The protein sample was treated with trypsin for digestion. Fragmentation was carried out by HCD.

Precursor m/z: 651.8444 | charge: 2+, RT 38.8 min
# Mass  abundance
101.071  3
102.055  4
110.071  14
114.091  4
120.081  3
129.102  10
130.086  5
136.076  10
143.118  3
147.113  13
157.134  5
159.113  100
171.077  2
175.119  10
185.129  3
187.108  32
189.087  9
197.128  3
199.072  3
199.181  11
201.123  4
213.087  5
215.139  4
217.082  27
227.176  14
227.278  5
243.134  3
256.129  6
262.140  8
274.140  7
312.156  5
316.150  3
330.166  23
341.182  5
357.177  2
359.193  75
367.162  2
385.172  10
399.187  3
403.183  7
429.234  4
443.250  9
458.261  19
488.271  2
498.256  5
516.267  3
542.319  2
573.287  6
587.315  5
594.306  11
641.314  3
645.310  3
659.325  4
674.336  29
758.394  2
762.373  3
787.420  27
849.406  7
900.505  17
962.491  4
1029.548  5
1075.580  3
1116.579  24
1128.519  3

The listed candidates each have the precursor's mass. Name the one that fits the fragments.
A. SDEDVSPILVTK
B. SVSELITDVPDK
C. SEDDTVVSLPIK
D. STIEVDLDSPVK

Choice B (SVSELITDVPDK). Matched b and y ions: 1 for A, 14 for B, 2 for C and 4 for D.

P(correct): 0.99
Peak labels: 102.055 = imm E | 129.102 = y1-18 | 130.086 = y1-17 | 147.113 = y1 | 159.113 = a2 | 187.108 = b2 | 189.087 = SE-28 internal | 197.128 = VP internal | 199.072 = SE-18 internal | 199.181 = LI-28 internal | 213.087 = PD internal | 215.139 = IT internal | 217.082 = SE internal | 227.176 = LI internal | 243.134 = EL internal | 256.129 = b3-18 | 262.140 = y2 | 274.140 = b3 | 312.156 = DVP internal | 316.150 = VSE internal | 330.166 = SEL internal | 341.182 = y3-18 | 359.193 = y3 | 385.172 = b4-18 | 403.183 = b4 | 429.234 = VSEL internal | 443.250 = SELI internal | 458.261 = y4 | 488.271 = a5 | 498.256 = b5-18 | 516.267 = b5 | 573.287 = y5 | 674.336 = y6 | 787.420 = y7 | 900.505 = y8 | 1029.548 = y9 | 1116.579 = y10